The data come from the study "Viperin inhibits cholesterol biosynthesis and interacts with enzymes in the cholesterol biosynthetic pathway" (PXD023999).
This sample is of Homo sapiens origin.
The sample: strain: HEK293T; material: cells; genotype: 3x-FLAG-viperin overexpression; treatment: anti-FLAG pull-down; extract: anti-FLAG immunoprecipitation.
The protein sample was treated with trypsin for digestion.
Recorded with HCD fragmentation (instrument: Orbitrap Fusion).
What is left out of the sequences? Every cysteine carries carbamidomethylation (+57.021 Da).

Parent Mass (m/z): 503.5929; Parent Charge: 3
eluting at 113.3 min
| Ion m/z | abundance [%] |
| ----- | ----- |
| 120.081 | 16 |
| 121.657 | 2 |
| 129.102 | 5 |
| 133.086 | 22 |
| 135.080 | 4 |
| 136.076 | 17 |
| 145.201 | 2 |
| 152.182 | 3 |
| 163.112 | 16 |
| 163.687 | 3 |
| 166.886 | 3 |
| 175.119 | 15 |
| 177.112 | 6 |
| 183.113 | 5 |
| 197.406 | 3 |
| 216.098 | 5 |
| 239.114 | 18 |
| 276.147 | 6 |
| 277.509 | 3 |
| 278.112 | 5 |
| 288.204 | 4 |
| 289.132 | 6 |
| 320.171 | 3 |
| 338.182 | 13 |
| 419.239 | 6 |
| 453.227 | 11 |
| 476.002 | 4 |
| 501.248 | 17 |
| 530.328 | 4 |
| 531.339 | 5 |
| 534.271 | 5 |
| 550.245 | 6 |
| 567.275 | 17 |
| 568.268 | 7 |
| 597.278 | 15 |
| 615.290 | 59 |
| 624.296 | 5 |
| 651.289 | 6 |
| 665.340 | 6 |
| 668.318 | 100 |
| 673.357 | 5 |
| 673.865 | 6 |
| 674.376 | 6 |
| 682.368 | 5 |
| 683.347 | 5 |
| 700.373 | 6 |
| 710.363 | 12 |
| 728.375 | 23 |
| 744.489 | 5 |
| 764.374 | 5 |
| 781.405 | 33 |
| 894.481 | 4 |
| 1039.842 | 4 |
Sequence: HTVYNIITNFMR (very strong, 99%)
Share of listed intensity explained: 70%
Backbone bonds with an ion: 9 of 11
Protein: MMS19 nucleotide excision repair protein homolog (MMS19, Q96T76)
Location: 149-160
Residues whose order the peaks leave open: H1-T2, F10-M11
Interpreted peaks:
175.119  y1
453.227  y3
567.275  y4
668.318  y5
781.405  y6
894.481  y7
239.114  b2
338.182  b3
501.248  b4
615.290  b5
728.375  b6
289.132  y2-NH3
550.245  y4-NH3
651.289  y5-NH3
764.374  y6-NH3
320.171  b3-H2O
597.278  b5-H2O
710.363  b6-H2O
216.098  TN internal
278.112  YN internal
120.081  F immonium
136.076  Y immonium